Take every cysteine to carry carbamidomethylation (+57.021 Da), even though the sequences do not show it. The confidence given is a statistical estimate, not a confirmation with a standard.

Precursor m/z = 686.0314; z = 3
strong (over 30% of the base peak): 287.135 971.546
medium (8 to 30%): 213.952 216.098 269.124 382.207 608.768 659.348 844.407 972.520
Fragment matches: 971.546: b9
Sequence: NSGTAKLLWAADLDPGTPTK [low, 60%]

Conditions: Organism of origin: Microbacterium sp. Recorded for this sample: strain: Viu2A. Digestion protease: trypsin. Spectrometer: Q Exactive HF.